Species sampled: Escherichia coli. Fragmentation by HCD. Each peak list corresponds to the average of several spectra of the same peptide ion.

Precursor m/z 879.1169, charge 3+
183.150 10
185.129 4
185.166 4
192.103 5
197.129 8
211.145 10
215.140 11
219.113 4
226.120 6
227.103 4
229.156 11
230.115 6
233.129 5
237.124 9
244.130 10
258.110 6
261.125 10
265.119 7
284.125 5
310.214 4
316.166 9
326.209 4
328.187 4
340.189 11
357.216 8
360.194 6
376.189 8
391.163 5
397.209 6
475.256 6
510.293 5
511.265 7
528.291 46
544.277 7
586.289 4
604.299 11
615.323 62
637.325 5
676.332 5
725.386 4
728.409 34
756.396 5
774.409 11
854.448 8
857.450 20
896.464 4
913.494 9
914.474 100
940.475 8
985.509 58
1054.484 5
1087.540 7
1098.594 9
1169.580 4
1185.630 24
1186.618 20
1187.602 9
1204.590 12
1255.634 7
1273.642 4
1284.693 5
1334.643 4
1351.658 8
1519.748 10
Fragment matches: 528.29 = y4 | 615.32 = y5 +S | 728.41 = y6 +I | 857.45 = y7 +E | 914.47 = y8 +G | 985.51 = y9 +A | 1098.59 = y10 +I | 1185.63 = y11 +S | 1284.69 = y12 +V | 265.12 = b2 +YT | 475.26 = b4 +PL | 604.30 = b5 +E | 774.41 = b7 +GL | 1204.59 = b11 | 1351.66 = b12 +F | 511.27 = y4-NH3 | 896.46 = y8-H2O | 586.29 = b5-H2O | 756.40 = b7-H2O | 1334.64 = b12-NH3 | 1519.75 = b14-H2O | 237.12 = a2 | 183.15 = int PL-CO | 185.13 = int IA | 197.13 = int LT-H2O | 211.15 = int PL | 215.14 = int LT | 226.12 = int PQ | 258.11 = int AGE | 340.19 = int PLE | 397.21 = int PLEG | 510.29 = int PLEGL | 1186.62 = y11 isotope | 1187.60 = y11 2nd isotope
Interpretation: YTPLEGLTNSQFVSIAGEISPQQR
Conf.: 99%
Molecular formula: C116H183N31O39
Monoisotopic mass: 2634.3289 Da
Explained intensity: 75%
Order not shown by the fragments: Y1-T2, P3-L4, G6-L7, T8-Q11, P21-R24